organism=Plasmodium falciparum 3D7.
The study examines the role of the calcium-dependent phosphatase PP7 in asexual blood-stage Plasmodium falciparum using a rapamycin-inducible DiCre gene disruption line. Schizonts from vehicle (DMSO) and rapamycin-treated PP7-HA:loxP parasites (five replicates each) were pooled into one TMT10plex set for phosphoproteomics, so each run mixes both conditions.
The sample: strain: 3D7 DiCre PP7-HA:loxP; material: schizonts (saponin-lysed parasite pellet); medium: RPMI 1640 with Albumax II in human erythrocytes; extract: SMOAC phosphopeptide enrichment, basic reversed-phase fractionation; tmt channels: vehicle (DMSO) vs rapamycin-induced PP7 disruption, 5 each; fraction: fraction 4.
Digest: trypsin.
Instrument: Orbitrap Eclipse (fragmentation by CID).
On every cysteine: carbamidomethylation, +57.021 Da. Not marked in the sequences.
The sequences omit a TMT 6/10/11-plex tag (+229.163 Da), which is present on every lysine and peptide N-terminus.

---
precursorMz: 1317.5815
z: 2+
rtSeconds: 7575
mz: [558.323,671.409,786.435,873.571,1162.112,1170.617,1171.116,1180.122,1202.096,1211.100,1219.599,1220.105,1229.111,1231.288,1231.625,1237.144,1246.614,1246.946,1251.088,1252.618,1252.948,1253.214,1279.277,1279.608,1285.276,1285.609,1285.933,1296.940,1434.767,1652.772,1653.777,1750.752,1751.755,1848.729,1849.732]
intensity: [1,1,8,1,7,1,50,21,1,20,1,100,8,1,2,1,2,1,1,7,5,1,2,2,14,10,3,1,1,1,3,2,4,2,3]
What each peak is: {"873.571": "y5", "1848.729": "y12", "558.323": "b3 +WAA", "671.409": "b4 +I", "786.435": "b5 +D", "1750.752": "y12-H3PO4", "1751.755": "y12-H3PO4 iso1", "1849.732": "y12 iso1"}
Peptide call: WAAIDS(+79.97)SS(+79.97)S(+79.97)EEEERVIK (very low); alternatively WAAIDS(+79.97)S(+79.97)SS(+79.97)EEEERVIK (very low); alternatively WAAIDS(+79.97)S(+79.97)S(+79.97)SEEEERVIK (very low); alternatively WAAIDSS(+79.97)S(+79.97)S(+79.97)EEEERVIK (very low)
The doubt is over which residue is modified.
Taxon: Plasmodium falciparum
Neutral mass: 2633.148 Da